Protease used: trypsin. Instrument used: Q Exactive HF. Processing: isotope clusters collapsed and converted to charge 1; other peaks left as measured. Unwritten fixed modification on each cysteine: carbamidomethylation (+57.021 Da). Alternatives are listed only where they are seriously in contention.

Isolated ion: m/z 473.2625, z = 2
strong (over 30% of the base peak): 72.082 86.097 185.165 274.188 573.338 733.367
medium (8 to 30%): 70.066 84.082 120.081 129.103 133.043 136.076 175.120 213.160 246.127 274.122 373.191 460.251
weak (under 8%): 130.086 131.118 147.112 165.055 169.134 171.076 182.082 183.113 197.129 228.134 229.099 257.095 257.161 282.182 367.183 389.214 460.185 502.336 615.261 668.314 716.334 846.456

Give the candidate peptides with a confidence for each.
1) VLCIADVR [almost certain, 99%]

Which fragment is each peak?
72.082: imm V
86.097: imm L/I
133.043: imm C(cam)
175.120: y1+
185.165: a2+
213.160: b2+
246.127: internal-LC-CO
257.161: y2-NH3+
274.122: internal-LC
274.188: y2+
367.183: y6++
373.191: b3+
389.214: y3+
460.185: internal-CIAD
460.251: y4+
573.338: y5+
716.334: y6-NH3+
733.367: y6+
846.456: y7+

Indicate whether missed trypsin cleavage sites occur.
Count: 0.

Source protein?
DUF2433 domain-containing protein (BJF96_g2724, A0AA44WQA3), residues 35 to 42.